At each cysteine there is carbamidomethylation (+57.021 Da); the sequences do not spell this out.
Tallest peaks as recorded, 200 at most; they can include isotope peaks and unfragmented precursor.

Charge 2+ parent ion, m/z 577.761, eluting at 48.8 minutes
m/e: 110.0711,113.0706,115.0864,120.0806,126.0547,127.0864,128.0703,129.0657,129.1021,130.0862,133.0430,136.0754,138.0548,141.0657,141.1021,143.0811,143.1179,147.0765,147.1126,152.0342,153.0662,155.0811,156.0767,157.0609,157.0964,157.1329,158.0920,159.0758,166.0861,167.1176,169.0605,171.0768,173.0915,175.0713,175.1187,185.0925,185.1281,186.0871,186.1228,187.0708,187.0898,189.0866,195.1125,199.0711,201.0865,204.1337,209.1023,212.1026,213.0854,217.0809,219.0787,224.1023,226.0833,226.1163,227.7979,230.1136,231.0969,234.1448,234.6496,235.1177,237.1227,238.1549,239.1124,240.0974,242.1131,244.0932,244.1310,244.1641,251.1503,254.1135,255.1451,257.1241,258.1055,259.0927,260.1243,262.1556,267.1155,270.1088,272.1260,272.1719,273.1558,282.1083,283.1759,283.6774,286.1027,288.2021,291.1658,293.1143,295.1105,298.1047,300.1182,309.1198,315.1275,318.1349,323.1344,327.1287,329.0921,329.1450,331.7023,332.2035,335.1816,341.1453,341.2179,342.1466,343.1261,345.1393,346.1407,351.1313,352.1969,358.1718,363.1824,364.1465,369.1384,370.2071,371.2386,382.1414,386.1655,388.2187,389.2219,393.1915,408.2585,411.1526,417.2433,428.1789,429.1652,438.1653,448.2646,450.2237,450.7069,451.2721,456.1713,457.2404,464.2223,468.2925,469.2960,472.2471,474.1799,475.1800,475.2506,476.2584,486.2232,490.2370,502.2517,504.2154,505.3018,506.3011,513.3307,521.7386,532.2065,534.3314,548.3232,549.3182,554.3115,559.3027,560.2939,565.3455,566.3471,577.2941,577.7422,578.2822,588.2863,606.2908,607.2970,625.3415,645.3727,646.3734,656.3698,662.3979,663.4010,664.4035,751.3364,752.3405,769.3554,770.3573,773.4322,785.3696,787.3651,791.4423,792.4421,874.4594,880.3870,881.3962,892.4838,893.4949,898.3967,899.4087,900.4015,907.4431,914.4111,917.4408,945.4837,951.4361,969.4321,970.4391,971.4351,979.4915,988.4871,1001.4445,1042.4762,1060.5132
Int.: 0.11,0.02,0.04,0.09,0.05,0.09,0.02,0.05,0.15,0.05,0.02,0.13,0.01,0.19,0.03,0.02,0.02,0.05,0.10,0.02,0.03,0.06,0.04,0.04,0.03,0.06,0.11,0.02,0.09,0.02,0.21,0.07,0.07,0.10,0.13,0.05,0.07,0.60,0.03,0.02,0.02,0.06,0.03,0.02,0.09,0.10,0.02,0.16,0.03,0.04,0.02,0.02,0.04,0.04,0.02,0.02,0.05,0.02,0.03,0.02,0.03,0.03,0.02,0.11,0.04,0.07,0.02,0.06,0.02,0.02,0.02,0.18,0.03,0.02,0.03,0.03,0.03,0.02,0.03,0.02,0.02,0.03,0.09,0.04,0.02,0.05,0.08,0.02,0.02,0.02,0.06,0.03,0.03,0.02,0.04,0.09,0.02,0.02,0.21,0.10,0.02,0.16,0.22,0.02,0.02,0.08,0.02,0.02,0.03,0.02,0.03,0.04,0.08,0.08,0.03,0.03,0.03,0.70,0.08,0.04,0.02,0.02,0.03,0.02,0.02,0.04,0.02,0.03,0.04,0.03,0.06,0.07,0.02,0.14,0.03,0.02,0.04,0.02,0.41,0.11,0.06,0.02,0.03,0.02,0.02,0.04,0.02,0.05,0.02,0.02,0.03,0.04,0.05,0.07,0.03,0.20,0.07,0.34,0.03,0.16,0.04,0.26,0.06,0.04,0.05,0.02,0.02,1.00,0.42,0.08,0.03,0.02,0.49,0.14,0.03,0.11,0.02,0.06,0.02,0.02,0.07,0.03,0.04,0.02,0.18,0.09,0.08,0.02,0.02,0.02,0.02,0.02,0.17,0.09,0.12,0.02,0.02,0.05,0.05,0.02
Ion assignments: 129.1021 y1-H2O, 130.0862 y1-NH3, 136.0754 imm. Y, 147.1126 y1, 157.0964 internal SP-CO, 158.0920 a2, 169.0605 b2-NH3, 173.0915 internal AE-CO, 185.0925 internal SP, 186.0871 b2, 186.1228 y2-H2O, 187.0898 b2 isotope, 201.0865 internal AE, 204.1337 y2, 219.0787 internal MS, 224.1023 internal PSG-H2O, 239.1124 b3-H2O, 240.0974 b3-NH3, 242.1131 internal PSG, 254.1135 internal SPS-H2O, 257.1241 b3, 267.1155 internal YM-CO, 272.1260 internal SPS, 273.1558 y3-H2O, 291.1658 y3, 293.1143 internal EY, 295.1105 internal YM, 315.1275 internal NAE, 329.1450 internal SPSG, 358.1718 a4, 369.1384 b4-NH3, 370.2071 y4-H2O, 382.1414 internal YMS, 386.1655 b4, 388.2187 y4, 389.2219 y4 isotope, 457.2404 y5-H2O, 475.2506 y5, 476.2584 y5 isotope, 532.2065 b5-NH3, 588.2863 y6-H2O, 606.2908 y6, 607.2970 y6 isotope, 751.3364 y7-H2O, 752.3405 y7-H2O isotope, 769.3554 y7, 770.3573 y7 isotope, 880.3870 y8-H2O, 881.3962 y8-H2O isotope, 898.3967 y8, 969.4321 y9, 970.4391 y9 isotope
Top hit: ANAEYMSPSGK
Match confidence: 0.99
Alternative assignments: nothing close
Modifications: none; Intensity explained: 40%; Bonds covered: 9 of 10
Probably co-isolated: SSSTEPPPPVR (2+), giving 175.0713 b2, 175.1187 y1, 371.2386 y3, 468.2925 y4, 565.3455 y5, 662.3979 y6, 791.4423 y7, 892.4838 y8

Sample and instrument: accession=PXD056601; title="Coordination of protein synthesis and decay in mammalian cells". The sample material stems from Mus musculus. Protein digestion was performed with trypsin. MS/MS on Orbitrap Exploris 480, fragmentation by HCD.